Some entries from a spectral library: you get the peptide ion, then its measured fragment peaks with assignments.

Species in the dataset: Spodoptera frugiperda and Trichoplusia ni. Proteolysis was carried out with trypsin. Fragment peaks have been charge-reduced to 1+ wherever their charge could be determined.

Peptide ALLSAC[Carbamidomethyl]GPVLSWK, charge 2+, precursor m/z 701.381
120.081 (I=26) | 157.134 (I=38) <a2> | 158.093 (I=15) |
169.135 (I=13) | 185.129 (I=45) <b2> | 201.124 (I=11) <LS internal> |
217.082 (I=18) | 221.128 (I=14) | 231.113 (I=54) |
239.066 (I=19) | 254.151 (I=11) <GPV internal> | 298.212 (I=11) <b3> |
322.104 (I=20) | 332.160 (I=12) | 333.164 (I=14) |
339.131 (I=12) | 340.119 (I=19) | 357.141 (I=43) |
372.175 (I=11) | 420.222 (I=20) <y3> | 442.181 (I=6) |
473.744 (I=6) <y8^2> | 533.310 (I=17) <y4> | 552.217 (I=6) |
553.219 (I=19) | 570.231 (I=20) | 571.224 (I=34) |
588.249 (I=15) | 673.348 (I=6) | 683.329 (I=12) |
729.432 (I=14) <y6> | 786.452 (I=43) <y7> | 843.444 (I=11) |
946.483 (I=55) <y8> | 973.489 (I=13) | 1017.522 (I=47) <y9> |
1102.534 (I=29) | 1104.551 (I=100) <y10> | 1215.616 (I=15) |
1217.643 (I=31) <y11>
Chance of being right: 0.99